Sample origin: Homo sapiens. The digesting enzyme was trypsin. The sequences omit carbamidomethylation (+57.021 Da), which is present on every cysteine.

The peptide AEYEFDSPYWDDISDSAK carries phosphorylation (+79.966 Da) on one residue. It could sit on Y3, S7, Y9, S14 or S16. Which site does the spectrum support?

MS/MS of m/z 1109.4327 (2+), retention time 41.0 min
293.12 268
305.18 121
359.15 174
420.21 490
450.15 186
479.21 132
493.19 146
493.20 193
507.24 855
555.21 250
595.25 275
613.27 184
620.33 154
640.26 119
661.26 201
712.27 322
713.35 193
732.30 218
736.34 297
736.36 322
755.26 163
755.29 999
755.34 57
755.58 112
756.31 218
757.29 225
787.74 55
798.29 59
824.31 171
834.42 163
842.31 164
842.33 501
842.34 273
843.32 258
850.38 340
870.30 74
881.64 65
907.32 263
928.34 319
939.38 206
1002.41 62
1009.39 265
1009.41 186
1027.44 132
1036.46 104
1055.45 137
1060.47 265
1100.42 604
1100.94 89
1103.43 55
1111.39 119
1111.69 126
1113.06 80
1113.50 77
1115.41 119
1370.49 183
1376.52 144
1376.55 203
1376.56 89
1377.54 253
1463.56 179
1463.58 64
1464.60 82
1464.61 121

It is on Y9, making the peptide AEYEFDSPY[Phospho]WDDISDSAK. The site that agrees with b7 at 842.33, b8 at 939.38 and y11 at 1376.55 is Y9 and not S7. Looking at y5 at 507.24, y6 at 620.33 and y8 at 850.38, the match is with Y9, not with S14. y12^2 at 732.30, b6 at 755.29 and b7 at 842.33 will fit Y9 but will not fit Y3.

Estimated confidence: highly likely, 95%
Fragment matches: 305.18 y3 | 420.21 y4 | 493.20 b4 | 507.24 y5 | 555.21 int(YEFD) | 620.33 y6 | 640.26 b5 | 732.30 y12^2 | 755.29 b6 | 824.31 b7-H2O | 842.33 b7 | 850.38 y8 | 939.38 b8 | 1009.39 y16^2 | 1036.46 y9 | 1100.42 p-H2O^2 | 1376.55 y11 | 1463.58 y12